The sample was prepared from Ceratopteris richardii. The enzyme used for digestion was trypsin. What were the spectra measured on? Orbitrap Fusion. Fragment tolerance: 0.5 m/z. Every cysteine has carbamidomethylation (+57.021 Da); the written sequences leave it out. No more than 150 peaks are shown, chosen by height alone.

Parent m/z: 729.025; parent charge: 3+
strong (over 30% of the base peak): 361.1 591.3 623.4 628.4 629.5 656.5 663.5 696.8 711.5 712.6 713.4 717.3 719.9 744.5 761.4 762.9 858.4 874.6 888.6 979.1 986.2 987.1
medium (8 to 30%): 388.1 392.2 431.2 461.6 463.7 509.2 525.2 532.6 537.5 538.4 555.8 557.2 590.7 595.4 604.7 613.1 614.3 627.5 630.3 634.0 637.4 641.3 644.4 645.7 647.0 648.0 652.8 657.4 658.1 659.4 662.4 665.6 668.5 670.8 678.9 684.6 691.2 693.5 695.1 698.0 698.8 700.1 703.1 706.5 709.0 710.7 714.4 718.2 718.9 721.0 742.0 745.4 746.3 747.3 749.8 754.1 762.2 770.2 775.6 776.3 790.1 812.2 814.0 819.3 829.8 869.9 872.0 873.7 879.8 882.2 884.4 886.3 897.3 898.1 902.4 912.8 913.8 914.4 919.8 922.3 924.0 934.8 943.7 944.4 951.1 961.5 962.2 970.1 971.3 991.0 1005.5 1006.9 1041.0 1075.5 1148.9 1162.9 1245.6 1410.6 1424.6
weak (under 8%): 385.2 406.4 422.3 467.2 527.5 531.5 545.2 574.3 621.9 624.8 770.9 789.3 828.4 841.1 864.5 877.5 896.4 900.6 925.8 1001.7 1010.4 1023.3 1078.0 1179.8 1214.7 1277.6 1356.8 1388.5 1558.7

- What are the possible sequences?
  DLYGNVVLSGGSTM(ox)FPGIADR (99%)

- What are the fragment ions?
  361.1 y3, 392.2 b3, 531.5 y5, 538.4 b11²⁺, 545.2 b5-H2O, 555.8 y10²⁺, 613.1 y12²⁺, 623.4 b13-H2O²⁺, 628.4 y6, 629.5 y6 13C, 656.5 y13²⁺, 662.4 b6, 696.8 b14-H2O²⁺, 712.6 y14²⁺, 761.4 b7, 775.6 y7, 812.2 y16²⁺, 874.6 b8, 922.3 y8, 961.5 b9, 979.1 y19²⁺, 1023.3 y9, 1075.5 b11, 1410.6 b14, 1424.6 y14

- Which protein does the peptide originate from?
  Actin (KP509_26G012600, A0A8T2RI62), residues 294 to 314 (not unique: other genes encoding it, 7).

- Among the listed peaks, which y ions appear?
  y3, y5, y6, y7, y8, y9, y10, y12, y13, y14, y16 and y19.